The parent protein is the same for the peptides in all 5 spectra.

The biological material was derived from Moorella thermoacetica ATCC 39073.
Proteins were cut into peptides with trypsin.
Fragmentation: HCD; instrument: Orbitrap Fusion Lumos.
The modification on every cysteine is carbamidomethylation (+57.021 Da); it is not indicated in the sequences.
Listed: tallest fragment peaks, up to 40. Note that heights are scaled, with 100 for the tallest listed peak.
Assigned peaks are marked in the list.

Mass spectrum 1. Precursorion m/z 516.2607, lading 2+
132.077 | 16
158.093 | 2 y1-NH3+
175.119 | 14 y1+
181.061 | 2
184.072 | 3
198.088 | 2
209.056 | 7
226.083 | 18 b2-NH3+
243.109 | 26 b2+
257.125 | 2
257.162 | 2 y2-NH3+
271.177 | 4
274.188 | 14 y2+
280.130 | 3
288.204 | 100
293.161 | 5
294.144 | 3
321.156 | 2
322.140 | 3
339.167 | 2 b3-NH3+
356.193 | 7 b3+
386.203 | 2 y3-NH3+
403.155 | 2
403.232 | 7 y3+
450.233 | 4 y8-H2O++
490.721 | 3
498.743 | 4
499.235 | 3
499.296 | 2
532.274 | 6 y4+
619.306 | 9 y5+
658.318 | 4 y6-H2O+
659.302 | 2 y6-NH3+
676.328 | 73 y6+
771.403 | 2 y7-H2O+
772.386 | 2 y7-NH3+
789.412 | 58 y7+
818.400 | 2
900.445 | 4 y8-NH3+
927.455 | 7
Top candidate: NQLGSEEVR
Probability: 99%

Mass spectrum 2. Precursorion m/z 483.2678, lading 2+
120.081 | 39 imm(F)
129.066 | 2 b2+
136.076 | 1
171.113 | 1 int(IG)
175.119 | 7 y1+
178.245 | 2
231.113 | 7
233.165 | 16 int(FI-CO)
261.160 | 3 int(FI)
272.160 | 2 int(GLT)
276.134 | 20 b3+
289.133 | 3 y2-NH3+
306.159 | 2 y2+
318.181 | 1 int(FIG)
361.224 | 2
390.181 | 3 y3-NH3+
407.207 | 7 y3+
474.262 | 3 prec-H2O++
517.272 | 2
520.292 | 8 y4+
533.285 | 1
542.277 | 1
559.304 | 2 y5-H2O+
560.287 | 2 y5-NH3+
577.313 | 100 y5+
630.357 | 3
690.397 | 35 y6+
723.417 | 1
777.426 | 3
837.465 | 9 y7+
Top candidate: GAFIGLTMR
Probability: 99%

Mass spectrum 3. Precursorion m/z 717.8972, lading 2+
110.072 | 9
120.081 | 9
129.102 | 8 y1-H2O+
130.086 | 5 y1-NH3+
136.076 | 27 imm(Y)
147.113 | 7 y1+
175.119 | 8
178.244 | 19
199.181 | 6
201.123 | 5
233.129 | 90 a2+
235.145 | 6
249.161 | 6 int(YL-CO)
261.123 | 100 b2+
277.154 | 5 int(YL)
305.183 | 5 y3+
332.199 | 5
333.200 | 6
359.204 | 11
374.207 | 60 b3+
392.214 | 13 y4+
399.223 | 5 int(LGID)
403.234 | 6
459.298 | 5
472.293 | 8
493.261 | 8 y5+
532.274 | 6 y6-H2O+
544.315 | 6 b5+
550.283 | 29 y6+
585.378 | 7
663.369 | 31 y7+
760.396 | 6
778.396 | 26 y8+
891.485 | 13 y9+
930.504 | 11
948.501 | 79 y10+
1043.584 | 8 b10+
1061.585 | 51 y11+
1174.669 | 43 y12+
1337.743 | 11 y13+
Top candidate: PYLLGIDIGTSGTK
Probability: 99%

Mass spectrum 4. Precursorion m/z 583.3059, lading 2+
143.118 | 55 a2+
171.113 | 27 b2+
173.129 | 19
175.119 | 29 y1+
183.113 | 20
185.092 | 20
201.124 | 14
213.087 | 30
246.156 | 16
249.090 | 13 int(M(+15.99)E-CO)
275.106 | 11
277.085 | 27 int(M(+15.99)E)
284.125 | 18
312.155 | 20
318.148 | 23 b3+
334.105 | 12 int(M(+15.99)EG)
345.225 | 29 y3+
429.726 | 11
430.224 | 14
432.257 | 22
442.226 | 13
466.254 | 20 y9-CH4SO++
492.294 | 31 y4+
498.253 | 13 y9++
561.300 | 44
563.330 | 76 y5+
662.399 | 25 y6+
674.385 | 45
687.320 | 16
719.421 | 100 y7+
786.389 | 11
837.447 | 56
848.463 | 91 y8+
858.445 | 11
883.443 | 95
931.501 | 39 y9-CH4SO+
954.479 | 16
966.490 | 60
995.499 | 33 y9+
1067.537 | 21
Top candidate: AVM(+15.99)EGVAFGLR
Probability: 99%
Probable second peptide in the scan: VTEYLESIGR (2+, m/z 583.80): b2+ (201.124); y4+ (432.257); y5+ (561.300); y6+ (674.385); y7+ (837.447); y8+ (966.490); y9+ (1067.537)

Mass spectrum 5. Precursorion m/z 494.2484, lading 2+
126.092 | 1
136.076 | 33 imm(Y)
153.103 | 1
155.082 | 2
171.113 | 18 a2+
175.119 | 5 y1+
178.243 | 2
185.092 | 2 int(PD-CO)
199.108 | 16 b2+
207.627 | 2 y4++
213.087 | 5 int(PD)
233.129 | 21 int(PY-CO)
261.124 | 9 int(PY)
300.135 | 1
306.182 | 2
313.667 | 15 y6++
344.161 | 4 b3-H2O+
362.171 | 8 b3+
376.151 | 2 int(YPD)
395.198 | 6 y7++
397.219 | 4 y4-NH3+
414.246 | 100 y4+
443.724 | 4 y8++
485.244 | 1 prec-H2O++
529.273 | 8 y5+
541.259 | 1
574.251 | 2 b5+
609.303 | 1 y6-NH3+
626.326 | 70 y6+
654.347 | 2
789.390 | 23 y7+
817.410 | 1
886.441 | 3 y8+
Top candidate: TPYPDPAAR
Probability: 99%

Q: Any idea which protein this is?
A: Xylulose kinase (xylB, Q2RGW8).

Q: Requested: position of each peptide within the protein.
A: PYLLGIDIGTSGTK (2-15), NQLGSEEVR (310-318), TPYPDPAAR (356-364), GAFIGLTMR (365-373), AVMEGVAFGLR (382-392).

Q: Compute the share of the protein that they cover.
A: The coverage comes to 52 of 509 residues, or 10%.